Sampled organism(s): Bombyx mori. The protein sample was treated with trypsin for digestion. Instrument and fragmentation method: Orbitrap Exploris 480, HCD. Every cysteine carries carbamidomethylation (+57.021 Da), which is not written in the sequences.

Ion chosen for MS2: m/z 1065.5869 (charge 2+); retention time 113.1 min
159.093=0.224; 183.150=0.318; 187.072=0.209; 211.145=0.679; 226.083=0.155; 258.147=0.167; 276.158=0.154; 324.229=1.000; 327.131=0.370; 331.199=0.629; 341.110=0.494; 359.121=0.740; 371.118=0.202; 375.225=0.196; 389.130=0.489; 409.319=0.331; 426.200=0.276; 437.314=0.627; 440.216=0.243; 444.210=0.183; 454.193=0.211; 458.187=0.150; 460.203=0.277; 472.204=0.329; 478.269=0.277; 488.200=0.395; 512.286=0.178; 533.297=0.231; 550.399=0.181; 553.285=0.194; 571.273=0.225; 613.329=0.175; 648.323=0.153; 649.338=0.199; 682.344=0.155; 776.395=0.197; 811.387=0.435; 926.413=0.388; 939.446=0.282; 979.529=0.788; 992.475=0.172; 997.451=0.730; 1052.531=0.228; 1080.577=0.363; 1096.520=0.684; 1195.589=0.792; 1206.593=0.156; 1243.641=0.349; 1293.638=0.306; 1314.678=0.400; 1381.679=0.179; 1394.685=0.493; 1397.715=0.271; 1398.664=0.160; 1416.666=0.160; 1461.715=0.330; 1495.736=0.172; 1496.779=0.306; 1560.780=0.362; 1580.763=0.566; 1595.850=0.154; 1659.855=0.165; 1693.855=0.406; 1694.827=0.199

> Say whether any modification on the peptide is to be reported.
No modification to report.

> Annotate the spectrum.
276.158 is y2 +EK, 375.225 is y3 +V, 512.286 is y4 +H, 613.329 is y5 +T, 776.395 is y6 +Y, 992.475 is y8 +TD, 553.285 is y9++ +L, 1206.593 is y10 +T, 1293.638 is y11 +S, 1394.685 is y12 +T, 1580.763 is y13 +W, 1693.855 is y14 +L, 211.145 is b2 +LP, 324.229 is b3 +L, 437.314 is b4 +I, 550.399 is b5 +L, 258.147 is y2-H2O, 183.150 is a2, 409.319 is a4, 159.093 is imm(W)

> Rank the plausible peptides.
LPLILWTSTLTDYTHVEK - 90%
Likely interfering peptide: ADSDVPNDILEEQLYNSVVVADYDSAVEK [z=3] - 187.072 is b2, 389.130 is b4, 488.200 is b5, 533.297 is y5, 648.323 is y6, 811.387 is y7, 926.413 is y8, 997.451 is y9, 1096.520 is y10, 1195.589 is y11, 1495.736 is y14